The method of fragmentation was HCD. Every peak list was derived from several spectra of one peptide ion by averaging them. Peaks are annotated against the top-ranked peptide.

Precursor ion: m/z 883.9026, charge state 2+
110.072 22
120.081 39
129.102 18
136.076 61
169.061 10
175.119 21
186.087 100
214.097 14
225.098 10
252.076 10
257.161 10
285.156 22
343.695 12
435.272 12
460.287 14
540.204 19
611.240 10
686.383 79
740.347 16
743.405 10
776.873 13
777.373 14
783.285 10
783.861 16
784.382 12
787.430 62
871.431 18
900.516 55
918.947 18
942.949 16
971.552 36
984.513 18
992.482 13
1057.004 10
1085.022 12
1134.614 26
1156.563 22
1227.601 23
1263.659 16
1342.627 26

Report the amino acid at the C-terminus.
The residue is arginine (R).

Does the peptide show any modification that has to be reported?
No.

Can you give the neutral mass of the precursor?
By the relation M = (m/z − 1.00728) × 2, M is 1765.791 Da.

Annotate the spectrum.
175.119 y1 +R; 435.272 y3 +IF; 871.431 y7; 984.513 y8 +I; 1156.563 y10 +GD; 1227.601 y11 +A; 1342.627 y12 +D; 740.347 y13++ +H; 783.861 y14++ +S; 540.204 b5; 611.240 b6 +A; 783.285 b8 +GD; 110.072 imm(H); 120.081 imm(F)

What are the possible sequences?
1. AESHDAGDISFSDIFR, secure

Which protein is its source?
Uncharacterized lipoprotein GfcD (gfcD, P75882), residues 185 to 200.

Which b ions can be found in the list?
b5, b6 and b8.